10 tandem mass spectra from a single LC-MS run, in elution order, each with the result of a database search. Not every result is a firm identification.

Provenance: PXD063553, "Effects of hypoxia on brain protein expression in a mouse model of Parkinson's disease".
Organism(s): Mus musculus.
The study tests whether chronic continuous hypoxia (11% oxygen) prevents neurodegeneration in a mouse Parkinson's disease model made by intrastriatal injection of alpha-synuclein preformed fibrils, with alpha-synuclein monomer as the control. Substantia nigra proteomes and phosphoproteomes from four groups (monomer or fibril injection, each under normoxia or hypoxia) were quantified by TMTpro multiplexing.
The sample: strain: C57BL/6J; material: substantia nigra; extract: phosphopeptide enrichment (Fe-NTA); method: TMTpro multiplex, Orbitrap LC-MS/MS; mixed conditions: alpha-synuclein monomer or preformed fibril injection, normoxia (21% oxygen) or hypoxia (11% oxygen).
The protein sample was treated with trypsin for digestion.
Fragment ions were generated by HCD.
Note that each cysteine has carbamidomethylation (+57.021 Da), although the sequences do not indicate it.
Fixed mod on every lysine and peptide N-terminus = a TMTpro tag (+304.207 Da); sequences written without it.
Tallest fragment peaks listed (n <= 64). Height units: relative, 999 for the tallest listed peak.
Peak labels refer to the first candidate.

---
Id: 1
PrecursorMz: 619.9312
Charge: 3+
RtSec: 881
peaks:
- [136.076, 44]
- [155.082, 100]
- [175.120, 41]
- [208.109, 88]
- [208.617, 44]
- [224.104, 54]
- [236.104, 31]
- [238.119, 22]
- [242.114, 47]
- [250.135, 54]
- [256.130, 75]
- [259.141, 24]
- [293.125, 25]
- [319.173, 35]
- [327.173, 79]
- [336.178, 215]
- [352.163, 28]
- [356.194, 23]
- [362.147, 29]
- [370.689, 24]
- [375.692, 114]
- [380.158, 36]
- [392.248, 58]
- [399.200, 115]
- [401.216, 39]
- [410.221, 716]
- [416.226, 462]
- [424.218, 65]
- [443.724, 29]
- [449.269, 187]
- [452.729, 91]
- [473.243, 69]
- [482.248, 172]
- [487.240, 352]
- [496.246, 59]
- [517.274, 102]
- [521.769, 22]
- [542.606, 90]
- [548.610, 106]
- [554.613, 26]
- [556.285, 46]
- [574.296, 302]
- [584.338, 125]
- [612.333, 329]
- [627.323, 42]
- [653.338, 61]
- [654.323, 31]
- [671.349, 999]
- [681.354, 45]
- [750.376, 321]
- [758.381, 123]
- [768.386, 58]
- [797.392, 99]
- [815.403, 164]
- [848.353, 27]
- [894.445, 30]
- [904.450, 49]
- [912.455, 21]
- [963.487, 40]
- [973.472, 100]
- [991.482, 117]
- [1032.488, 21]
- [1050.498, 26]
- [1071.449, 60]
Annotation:
  136.076 imm(Y)
  155.082 int PG
  175.120 y1
  208.617 y4^2+
  224.104 int PGS-18
  238.119 int PGT-18
  242.114 int PGS
  250.135 y5-18^2+
  256.130 int PGT
  259.141 y5^2+
  319.173 y3
  327.173 y7-18^2+
  336.178 y7^2+
  370.689 y8-18^2+
  392.248 b1
  399.200 y4-17
  416.226 y4
  449.269 b2
  517.274 y5
  556.285 y6-18
  574.296 y6
  584.338 a3
  612.333 b3
  653.338 y7-18
  654.323 y7-17
  671.349 y7
  681.354 b4-98
  758.381 y8
  797.392 y9-18
  815.403 y9
  848.353 b5-98
  894.445 y10-18
  912.455 y10
Possible peptides:
* SGYS[+79.9663]S[+79.9663]PGSPGTPGSR: 98%
Share of listed intensity explained: 58%; Species: Mus musculus; Residues the ladder does not order: G13-S14

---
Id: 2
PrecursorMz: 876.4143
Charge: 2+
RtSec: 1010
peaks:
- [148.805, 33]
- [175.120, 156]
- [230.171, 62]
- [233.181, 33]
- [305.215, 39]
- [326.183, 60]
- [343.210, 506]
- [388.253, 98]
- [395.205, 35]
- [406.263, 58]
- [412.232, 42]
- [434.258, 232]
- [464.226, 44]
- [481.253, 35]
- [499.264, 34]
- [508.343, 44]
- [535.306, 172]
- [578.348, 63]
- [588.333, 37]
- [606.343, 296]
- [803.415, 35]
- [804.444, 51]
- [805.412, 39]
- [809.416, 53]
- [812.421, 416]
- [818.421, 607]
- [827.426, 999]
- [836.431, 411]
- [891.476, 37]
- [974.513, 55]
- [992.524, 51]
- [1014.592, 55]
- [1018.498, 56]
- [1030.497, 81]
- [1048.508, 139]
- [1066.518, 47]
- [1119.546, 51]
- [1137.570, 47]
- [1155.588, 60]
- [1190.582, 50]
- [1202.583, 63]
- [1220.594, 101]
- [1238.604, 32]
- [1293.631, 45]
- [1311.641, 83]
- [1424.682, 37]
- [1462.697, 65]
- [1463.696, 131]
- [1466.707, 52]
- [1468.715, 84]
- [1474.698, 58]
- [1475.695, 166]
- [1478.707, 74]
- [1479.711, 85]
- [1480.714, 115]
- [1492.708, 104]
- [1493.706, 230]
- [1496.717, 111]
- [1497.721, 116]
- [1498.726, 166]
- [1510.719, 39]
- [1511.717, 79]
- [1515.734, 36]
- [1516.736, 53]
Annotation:
  175.120 y1
  305.215 intact tag
  326.183 y3-17
  343.210 y3
  406.263 a1
  412.232 y4-98
  434.258 b1
  499.264 y5-98
  535.306 b2
  578.348 a3
  588.333 b3-18
  606.343 b3
  804.444 b5
  827.426 prec-98^2+
  891.476 b6
  974.513 b7-18
  992.524 b7
  1048.508 y10-98
  1119.546 y11-98
  1137.570 b8-18
  1155.588 b8
  1220.594 y12-98
  1311.641 b10-98
Possible peptides:
* ETAPTSTYSS[+79.9663]PAR: 98%
Share of listed intensity explained: 45%; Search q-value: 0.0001; Species: Mus musculus; Residues the ladder does not order: P4-T5, S9-S10, P11-A12

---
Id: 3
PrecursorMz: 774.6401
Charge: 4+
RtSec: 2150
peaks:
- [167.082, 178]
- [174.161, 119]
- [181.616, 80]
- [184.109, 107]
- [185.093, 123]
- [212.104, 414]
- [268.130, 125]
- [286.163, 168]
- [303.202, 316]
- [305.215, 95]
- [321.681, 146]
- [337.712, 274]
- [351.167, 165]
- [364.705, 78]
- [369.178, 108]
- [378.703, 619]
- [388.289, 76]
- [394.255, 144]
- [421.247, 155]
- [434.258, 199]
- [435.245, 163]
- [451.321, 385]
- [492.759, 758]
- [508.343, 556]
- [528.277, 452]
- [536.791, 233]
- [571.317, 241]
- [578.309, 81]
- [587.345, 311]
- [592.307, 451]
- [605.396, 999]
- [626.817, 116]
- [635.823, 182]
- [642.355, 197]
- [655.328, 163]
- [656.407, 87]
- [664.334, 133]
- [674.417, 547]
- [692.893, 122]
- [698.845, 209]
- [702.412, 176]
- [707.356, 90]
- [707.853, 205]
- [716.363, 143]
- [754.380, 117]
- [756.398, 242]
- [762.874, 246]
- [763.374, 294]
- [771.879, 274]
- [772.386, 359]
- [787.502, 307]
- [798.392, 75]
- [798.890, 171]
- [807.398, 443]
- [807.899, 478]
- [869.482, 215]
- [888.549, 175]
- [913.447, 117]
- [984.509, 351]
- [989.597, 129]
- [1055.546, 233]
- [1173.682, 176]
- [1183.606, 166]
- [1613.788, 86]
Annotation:
  167.082 int PS-18
  184.109 int PN-28
  185.093 int PS
  212.104 int PN
  286.163 b2^2+
  303.202 y3^2+
  305.215 intact tag
  321.681 b3^2+
  337.712 y4-98^2+
  378.703 b4^2+
  394.255 y5-98^2+
  434.258 b1
  435.245 b5^2+
  451.321 y1
  492.759 b6^2+
  508.343 y2
  528.277 b7^2+
  571.317 b2
  587.345 y9-98^2+
  592.307 b8^2+
  605.396 y3
  626.817 b9-18^2+
  635.823 b9^2+
  642.355 b3
  655.328 b10-18^2+
  664.334 b10^2+
  674.417 y4-98
  692.893 y11-98^2+
  698.845 b11-18^2+
  707.853 b11^2+
  754.380 y4-18
  756.398 b4
  762.874 b12-18^2+
  763.374 b12-18^2+ isotope
  771.879 b12^2+
  772.386 b12^2+ isotope
  787.502 y5-98
  798.392 b13-18^2+
  798.890 b13-17^2+
  807.398 b13^2+
  807.899 b13^2+ isotope
  869.482 b5
  888.549 y6-98
  984.509 b6
  989.597 y7-98
  1055.546 b7
  1173.682 y9-98
  1183.606 b8
  1613.788 b13
Possible peptides:
* EHANIDAQSGSQAPNPSTTIS[+79.9663]PGK: 99%
Share of listed intensity explained: 88%; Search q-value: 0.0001; Species: Mus musculus; Residues the ladder does not order: P14-S21

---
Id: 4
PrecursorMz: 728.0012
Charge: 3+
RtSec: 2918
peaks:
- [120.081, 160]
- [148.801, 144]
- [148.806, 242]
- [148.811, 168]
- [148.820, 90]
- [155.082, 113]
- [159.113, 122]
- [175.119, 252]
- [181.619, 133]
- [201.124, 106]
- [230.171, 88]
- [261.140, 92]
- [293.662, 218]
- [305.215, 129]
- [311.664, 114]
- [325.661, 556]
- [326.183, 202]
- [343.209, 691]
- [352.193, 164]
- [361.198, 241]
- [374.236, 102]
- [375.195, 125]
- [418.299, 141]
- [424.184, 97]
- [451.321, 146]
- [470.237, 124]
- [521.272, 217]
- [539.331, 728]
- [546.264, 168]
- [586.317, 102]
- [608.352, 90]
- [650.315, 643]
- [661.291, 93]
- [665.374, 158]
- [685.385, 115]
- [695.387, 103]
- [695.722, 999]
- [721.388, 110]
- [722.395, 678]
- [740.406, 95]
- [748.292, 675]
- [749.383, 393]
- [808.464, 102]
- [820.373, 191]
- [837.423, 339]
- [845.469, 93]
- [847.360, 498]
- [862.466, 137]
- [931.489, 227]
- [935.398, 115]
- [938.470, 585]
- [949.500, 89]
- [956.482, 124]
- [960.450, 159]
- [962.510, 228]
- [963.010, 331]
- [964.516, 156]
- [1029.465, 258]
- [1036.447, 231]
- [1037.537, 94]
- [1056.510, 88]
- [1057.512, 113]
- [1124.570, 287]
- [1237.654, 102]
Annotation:
  175.119 y1
  201.124 int LS
  305.215 intact tag
  326.183 y3-17
  343.209 y3
  521.272 b2-98
  539.331 y5
  608.352 y6-98
  650.315 b3-98
  665.374 y7-98
  722.395 y8-98
  748.292 b3
  749.383 b4-98
  820.373 y8
  837.423 y9-98
  847.360 b4
  862.466 b5-98
  935.398 y9
  938.470 y10-98
  949.500 b6-98
  960.450 b5
  1029.465 b6-18
  1036.447 y10
  1037.537 y11-98
  1124.570 y12-98
  1237.654 y13-98
Possible peptides:
* S[+79.9663]M[+15.9949]EVLSVTDGGS[+79.9663]PVPAR: 99%
Share of listed intensity explained: 55%; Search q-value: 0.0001; Species: Mus musculus; Residues the ladder does not order: S1-E3, S6-V7, G10-S12, P13-V14, P15-A16

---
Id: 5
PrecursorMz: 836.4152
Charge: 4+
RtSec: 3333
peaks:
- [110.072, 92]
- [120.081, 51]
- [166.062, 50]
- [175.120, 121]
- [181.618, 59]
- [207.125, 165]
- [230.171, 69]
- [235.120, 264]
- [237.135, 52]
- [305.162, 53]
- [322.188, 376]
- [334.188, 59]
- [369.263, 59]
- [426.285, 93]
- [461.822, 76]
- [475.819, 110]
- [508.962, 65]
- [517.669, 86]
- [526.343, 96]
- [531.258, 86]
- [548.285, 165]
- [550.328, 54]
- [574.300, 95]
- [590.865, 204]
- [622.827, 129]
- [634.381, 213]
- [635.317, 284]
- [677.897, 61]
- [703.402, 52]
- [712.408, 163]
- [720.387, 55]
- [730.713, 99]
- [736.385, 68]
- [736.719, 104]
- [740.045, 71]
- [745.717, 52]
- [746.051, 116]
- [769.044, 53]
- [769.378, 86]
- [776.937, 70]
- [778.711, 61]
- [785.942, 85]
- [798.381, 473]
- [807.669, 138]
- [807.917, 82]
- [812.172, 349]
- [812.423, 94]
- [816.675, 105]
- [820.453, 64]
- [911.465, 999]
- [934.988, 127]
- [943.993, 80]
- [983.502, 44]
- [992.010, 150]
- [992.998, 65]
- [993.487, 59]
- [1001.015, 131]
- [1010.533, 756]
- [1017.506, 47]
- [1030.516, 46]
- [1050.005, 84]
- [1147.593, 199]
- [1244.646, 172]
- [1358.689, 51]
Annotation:
  110.072 imm(H)
  120.081 imm(F)
  175.120 y1
  207.125 int PH-28
  235.120 int PH
  237.135 int HV
  305.162 y2-17
  322.188 y2
  334.188 int PHV
  369.263 b1^2+
  426.285 b2^2+
  475.819 b3^2+
  526.343 b4^2+
  531.258 y4-17
  548.285 y4
  574.300 y9^2+
  590.865 b5^2+
  622.827 y10^2+
  634.381 b6^2+
  635.317 y5
  677.897 b7^2+
  712.408 b8-98^2+
  785.942 b9-98^2+
  798.381 y6
  911.465 y7
  943.993 b13-98^2+
  1001.015 b14-98^2+
  1010.533 y8
  1050.005 b14^2+
  1147.593 y9
  1244.646 y10
  1358.689 y11
Possible peptides:
* KNVTESSS[+79.9663]FSGGDNPHVLYSPEFR: 85%
* KNVTESS[+79.9663]SFSGGDNPHVLYSPEFR: 10%
The fragments leave the site open.
Share of listed intensity explained: 69%; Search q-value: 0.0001; Species: Mus musculus; Residues the ladder does not order: S8-D13, P21-E22

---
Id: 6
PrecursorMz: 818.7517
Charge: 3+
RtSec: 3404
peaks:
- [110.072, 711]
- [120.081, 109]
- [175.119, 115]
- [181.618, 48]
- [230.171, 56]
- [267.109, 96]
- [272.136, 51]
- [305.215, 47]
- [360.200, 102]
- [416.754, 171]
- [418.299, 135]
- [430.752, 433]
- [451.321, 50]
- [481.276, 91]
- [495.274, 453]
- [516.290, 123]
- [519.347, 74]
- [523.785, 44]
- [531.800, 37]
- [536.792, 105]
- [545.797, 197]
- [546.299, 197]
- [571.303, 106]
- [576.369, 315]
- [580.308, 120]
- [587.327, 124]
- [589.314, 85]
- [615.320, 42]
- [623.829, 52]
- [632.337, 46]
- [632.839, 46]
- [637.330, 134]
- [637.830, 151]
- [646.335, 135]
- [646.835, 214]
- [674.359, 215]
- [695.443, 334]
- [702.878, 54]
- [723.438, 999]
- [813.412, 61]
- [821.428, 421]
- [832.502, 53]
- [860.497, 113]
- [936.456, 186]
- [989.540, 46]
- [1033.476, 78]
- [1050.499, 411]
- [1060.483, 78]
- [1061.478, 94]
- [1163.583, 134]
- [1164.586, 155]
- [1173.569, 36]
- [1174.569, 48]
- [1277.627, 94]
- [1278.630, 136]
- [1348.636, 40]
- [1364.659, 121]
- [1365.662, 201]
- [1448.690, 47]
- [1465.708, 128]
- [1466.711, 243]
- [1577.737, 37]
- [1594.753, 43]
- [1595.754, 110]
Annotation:
  110.072 imm(H)
  120.081 imm(F)
  175.119 y1
  267.109 int HE
  272.136 y2-17
  305.215 intact tag
  360.200 y3
  418.299 b1
  430.752 b5^2+
  495.274 b6^2+
  516.290 y5
  519.347 b2
  536.792 b7-18^2+
  545.797 b7^2+
  546.299 b7^2+ isotope
  576.369 b3
  580.308 b8-18^2+
  587.327 y6
  589.314 b8^2+
  637.330 b9-18^2+
  637.830 b9-18^2+ isotope
  646.335 b9^2+
  646.835 b9^2+ isotope
  674.359 y7
  695.443 a4
  702.878 b10^2+
  723.438 b4
  821.428 y8
  832.502 a5
  860.497 b5
  936.456 y9
  989.540 b6
  1033.476 y10-17
  1050.499 y10
  1163.583 y11
  1164.586 y11 isotope
  1277.627 y12
  1278.630 y12 isotope
  1364.659 y13
  1365.662 y13 isotope
  1448.690 y14-17
  1465.708 y14
  1594.753 y15
Possible peptides:
* LTGFHETSNINDFSAGVANR: 99%
Share of listed intensity explained: 84%; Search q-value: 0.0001; Species: Mus musculus; Residues the ladder does not order: G16-V17, A18-N19

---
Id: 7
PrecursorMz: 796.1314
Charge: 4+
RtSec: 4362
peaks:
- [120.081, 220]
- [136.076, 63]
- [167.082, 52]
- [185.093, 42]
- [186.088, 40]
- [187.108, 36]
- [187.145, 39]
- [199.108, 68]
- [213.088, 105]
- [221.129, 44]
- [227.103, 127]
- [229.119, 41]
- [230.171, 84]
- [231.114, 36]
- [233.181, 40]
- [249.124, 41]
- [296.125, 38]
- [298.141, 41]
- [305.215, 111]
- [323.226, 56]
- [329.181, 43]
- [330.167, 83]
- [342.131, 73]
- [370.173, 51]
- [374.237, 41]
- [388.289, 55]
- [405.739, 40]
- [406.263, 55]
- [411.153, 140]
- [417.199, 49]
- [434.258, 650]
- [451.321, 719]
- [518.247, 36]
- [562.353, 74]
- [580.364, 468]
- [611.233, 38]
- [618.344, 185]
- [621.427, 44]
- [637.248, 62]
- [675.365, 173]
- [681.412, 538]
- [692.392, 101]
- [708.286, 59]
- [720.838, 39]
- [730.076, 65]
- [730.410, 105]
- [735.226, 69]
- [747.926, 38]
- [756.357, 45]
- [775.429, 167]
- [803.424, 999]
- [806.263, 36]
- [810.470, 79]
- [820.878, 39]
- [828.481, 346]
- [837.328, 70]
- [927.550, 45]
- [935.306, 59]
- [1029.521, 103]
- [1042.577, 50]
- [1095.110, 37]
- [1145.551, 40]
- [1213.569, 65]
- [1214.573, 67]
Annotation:
  120.081 imm(F)
  167.082 int PS-18
  185.093 int PS
  186.088 int GQ
  199.108 int PE-28
  221.129 int FT-28
  227.103 int PE
  229.119 int LD
  231.114 int FT-18
  249.124 int FT
  298.141 int PEA
  305.215 intact tag
  330.167 int TLD
  342.131 int PED
  370.173 int PSGQ
  405.739 y4-18^2+
  406.263 a1
  417.199 int STLD
  434.258 b1
  451.321 y1
  562.353 y2-18
  580.364 y2
  618.344 b3
  675.365 b4
  681.412 y3
  735.226 int PEDS[+79.9663]PE
  775.429 a5
  803.424 b5
  810.470 y4-18
  828.481 y4
  927.550 y5
  1029.521 b7
  1042.577 y6
  1213.569 b9-98
  1214.573 b9-98 isotope
Possible peptides:
* EPSGQPEDS[+79.9663]PEAETSTLDVFTEK: 80%
* EPSGQPEDSPEAETS[+79.9663]TLDVFTEK: 10%
The fragments leave the site open.
Species: Mus musculus

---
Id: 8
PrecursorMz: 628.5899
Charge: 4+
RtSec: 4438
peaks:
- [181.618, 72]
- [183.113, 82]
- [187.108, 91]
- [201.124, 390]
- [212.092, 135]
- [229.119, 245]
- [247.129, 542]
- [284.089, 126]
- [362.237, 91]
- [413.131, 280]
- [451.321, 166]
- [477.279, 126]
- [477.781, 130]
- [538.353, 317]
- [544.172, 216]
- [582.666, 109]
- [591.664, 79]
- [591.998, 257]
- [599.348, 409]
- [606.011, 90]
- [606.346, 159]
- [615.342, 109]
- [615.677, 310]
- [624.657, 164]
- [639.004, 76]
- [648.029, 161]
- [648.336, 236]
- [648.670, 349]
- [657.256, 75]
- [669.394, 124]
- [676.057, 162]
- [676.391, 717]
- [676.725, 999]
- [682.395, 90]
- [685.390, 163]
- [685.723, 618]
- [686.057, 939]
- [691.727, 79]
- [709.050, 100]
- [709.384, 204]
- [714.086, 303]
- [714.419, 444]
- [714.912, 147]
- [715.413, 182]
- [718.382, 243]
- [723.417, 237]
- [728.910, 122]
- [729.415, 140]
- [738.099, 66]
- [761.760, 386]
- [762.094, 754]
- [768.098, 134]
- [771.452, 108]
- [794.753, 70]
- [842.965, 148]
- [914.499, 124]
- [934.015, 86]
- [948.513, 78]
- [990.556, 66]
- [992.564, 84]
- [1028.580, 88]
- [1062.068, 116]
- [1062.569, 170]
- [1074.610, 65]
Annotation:
  229.119 y2-18
  247.129 y2
  362.237 b1
  477.279 b7-98^2+
  477.781 b7-98^2+ isotope
  599.348 b4-98
  682.395 y13^2+
  723.417 b12-98^2+
Possible peptides:
* GPAS[+79.9663]PTRPAAPRPTEAPLLDL: 90%
Share of listed intensity explained: 13%; Species: Mus musculus; Residues the ladder does not order: P2-P8, A9-L19, D20-L21

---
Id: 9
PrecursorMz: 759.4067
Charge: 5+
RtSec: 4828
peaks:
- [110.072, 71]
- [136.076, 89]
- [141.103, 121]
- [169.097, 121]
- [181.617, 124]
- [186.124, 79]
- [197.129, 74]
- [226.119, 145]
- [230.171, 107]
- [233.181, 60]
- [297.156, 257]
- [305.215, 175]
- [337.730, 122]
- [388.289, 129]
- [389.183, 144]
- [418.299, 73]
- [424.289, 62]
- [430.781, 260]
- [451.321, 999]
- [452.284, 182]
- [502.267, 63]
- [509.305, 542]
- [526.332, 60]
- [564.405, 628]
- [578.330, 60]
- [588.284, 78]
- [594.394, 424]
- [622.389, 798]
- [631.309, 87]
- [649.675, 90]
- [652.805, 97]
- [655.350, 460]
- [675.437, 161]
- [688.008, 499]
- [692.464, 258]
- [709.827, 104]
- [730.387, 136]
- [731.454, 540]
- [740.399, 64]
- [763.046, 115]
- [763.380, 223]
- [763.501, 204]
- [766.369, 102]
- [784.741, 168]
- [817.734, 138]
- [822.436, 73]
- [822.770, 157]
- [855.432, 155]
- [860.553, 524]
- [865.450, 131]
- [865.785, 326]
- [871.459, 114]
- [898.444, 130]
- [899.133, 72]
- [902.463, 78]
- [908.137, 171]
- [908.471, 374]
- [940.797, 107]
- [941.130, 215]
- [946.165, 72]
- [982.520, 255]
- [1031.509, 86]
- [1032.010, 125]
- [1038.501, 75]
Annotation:
  110.072 imm(H)
  136.076 imm(Y)
  297.156 int PAQ
  305.215 intact tag
  389.183 int PQY
  418.299 b1
  430.781 y5^2+
  451.321 y1
  502.267 int PQYL
  564.405 y2
  578.330 b2
  588.284 b7-98^2+
  631.309 int PQYLE
  652.805 b8-98^2+
  675.437 y3-17
  688.008 b11^3+
  692.464 y3
  709.827 b9-98^2+
  763.046 b13^3+
  763.380 b13^3+ isotope
  763.501 y4
  766.369 b10-98^2+
  855.432 b4
  860.553 y5
  940.797 b17^3+
  941.130 b17^3+ isotope
  982.520 b11-98^2+
  1031.509 b11^2+
  1032.010 b11^2+ isotope
  1038.501 b6-98
Possible peptides:
* LCYNS[+79.9663]NHENLKPQYLEQLPAQLK: 99%
Share of listed intensity explained: 49%; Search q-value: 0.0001; Species: Mus musculus; Residues the ladder does not order: Y3-N4, S5-K11, P12-Q13, Y14-Q17

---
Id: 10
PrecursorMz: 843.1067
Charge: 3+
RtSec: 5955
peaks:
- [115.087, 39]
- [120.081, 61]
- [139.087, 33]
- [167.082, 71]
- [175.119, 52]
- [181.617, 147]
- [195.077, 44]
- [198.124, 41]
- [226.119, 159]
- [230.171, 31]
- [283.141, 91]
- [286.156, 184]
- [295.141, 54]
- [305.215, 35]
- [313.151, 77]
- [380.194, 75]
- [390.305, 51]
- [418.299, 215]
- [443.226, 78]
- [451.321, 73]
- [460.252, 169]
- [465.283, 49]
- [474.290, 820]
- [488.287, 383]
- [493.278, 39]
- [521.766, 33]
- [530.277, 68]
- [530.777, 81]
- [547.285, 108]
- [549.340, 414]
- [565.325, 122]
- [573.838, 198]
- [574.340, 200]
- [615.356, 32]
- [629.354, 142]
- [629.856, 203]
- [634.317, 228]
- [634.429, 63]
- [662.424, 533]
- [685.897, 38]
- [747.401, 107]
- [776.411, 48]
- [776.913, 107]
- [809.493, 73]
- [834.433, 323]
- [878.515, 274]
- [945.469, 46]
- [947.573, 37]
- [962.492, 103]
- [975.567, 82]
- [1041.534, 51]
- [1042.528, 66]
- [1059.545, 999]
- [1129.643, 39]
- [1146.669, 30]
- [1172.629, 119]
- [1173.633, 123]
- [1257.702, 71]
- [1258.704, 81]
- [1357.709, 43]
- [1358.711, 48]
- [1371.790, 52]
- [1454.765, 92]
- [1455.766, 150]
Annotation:
  120.081 imm(F)
  175.119 y1
  198.124 int PQ-28
  226.119 int PQ
  283.141 int PGQ
  295.141 int PQS-18
  305.215 intact tag
  313.151 int PQS
  380.194 int PPGQ
  390.305 a1
  418.299 b1
  443.226 y4-17
  460.252 y4
  493.278 int PPGQL
  521.766 y10-17^2+
  530.277 y10^2+
  530.777 y10^2+ isotope
  547.285 y5
  549.340 b2
  634.317 y6
  634.429 a3
  662.424 b3
  747.401 y7
  776.411 y15^2+
  809.493 b4
  834.433 y8
  878.515 b5-98
  945.469 y9-17
  962.492 y9
  975.567 b6-98
  1041.534 y10-18
  1042.528 y10-17
  1059.545 y10
  1129.643 b8-98
  1172.629 y11
  1173.633 y11 isotope
  1257.702 b9-98
  1258.704 b9-98 isotope
  1357.709 y13
  1358.711 y13 isotope
  1454.765 y14
  1455.766 y14 isotope
Possible peptides:
* LMLFS[+79.9663]PPGQLPQSLSSPSTR: 99%
Share of listed intensity explained: 65%; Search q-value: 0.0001; Species: Mus musculus; Residues the ladder does not order: G8-Q9, P17-T19